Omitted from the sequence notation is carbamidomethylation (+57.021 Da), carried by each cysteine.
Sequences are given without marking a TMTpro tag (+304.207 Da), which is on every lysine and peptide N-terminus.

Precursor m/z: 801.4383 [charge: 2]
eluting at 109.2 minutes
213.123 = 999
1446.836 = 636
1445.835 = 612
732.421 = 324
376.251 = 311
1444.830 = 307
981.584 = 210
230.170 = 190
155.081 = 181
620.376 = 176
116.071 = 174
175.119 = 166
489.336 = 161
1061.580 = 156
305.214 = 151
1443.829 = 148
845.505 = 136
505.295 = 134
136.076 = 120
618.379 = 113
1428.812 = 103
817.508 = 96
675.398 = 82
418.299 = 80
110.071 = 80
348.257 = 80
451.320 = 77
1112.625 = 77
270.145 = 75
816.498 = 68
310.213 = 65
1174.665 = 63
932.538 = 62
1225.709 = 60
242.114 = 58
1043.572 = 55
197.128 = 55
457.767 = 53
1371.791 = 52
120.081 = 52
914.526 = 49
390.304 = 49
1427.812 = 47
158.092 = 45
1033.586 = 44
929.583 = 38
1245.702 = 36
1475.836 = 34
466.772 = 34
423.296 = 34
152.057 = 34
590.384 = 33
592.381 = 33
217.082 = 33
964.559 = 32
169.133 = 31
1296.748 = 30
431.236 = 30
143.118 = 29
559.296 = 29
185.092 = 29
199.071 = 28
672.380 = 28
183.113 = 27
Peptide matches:
1. AELGGISELASGPP [99%]
Modifications: only the fixed ones | Molecular formula: C64[13C]7H117N15[15N]2O24 | Theoretical neutral mass: 1600.8633 Da | Precursor mass error: -0.8 ppm | Bond coverage: 13 of 13 | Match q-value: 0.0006 | Stretches of unproven order: none
Peak labels: y1 (116.071) | y2 (213.123) | y3 (270.145) | b1 (376.251) | b2 (505.295) | b3 (618.379) | b4 (675.398) | b5 (732.421) | b6 (845.505) | b7 (932.538) | b8 (1061.580) | b9 (1174.665) | b10 (1245.702) | b7-18 (914.526) | b8-18 (1043.572) | a1 (348.257) | a3 (590.384) | a6 (817.508) | a8 (1033.586) | internal-SGP (242.114) | intact tag (305.214)

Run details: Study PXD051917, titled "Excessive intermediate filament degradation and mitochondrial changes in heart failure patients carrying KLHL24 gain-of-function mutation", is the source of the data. Sample organism: Homo sapiens. Protease for the digest: trypsin. Acquisition details: instrument Orbitrap Exploris 480, fragmentation HCD.